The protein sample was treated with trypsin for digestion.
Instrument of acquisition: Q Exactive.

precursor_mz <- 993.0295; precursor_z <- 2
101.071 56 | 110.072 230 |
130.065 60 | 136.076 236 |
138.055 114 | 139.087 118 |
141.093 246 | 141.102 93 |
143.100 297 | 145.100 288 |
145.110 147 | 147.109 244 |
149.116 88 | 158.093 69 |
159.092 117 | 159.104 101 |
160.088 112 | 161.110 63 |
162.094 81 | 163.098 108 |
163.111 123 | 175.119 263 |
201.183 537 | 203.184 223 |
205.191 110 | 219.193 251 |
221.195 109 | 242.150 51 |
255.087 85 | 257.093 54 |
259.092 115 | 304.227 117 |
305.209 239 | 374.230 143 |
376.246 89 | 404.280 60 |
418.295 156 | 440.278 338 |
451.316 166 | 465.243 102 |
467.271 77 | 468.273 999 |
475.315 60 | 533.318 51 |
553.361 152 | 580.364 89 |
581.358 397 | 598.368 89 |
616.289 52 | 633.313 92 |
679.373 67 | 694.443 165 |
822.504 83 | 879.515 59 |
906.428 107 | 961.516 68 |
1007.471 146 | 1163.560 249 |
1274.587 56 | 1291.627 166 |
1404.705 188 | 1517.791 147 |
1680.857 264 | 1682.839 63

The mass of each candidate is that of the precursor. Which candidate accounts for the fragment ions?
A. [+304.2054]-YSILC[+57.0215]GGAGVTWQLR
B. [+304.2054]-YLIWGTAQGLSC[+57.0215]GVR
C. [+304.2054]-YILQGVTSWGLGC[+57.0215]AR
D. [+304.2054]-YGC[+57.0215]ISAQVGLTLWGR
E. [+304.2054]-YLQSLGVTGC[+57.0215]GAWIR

C, [+304.2054]-YILQGVTSWGLGC[+57.0215]AR. b and y ions with a match: 3 for A, 7 for B, 13 for C, 3 for D and 5 for E.

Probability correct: 0.99
Annotation: b1 (468.273); b2 (581.358); a1 (440.278); y1 (175.119); y11 (1163.560); imm. Y (136.076); y13 (1404.705); y12 (1291.627); b3 (694.443); a2 (553.361); y14 (1517.791); y9 (1007.471); imm. W (159.092); y8 (906.428); y6 (633.313); b4 (822.504); y1-17 (158.093); b5 (879.515); y12-17 (1274.587); imm. Q (101.071); y6-17 (616.289); int(LQ) (242.150)